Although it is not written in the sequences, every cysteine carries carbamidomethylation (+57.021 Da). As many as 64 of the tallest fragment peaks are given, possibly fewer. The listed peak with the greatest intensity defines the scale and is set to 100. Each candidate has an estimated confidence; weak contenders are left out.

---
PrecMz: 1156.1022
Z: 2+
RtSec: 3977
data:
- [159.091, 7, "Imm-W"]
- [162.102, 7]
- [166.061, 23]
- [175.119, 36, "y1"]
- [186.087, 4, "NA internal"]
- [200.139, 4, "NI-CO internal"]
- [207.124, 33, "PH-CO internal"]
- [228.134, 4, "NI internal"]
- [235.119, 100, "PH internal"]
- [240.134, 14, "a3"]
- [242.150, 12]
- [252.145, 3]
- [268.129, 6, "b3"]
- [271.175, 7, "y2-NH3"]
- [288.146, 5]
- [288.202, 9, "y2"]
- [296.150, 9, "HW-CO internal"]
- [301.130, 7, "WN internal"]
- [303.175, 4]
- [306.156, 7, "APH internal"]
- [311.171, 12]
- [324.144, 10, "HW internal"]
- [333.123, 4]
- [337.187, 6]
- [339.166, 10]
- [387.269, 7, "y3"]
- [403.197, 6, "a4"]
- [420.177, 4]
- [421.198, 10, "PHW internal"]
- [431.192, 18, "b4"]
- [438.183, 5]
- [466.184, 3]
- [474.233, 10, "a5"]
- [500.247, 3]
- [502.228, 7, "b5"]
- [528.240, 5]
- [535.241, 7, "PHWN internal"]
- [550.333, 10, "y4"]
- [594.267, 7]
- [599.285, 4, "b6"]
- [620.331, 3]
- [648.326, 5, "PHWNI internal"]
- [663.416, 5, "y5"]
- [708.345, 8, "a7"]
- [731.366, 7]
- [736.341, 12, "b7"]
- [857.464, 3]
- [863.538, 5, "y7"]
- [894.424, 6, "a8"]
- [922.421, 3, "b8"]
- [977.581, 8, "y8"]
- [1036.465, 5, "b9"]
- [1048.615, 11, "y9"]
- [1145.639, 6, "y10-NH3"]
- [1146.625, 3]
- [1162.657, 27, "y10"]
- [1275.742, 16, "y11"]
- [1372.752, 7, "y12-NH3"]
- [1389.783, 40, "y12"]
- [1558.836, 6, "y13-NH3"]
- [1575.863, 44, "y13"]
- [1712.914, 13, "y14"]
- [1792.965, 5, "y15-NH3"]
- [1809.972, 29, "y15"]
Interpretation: N[Ammonia-loss]GIYAPHWNINANSLLYVIR (fair)
Measured neutral mass: 2310.190 Da

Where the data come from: Peptides were generated by digestion with trypsin. Fragmented using HCD.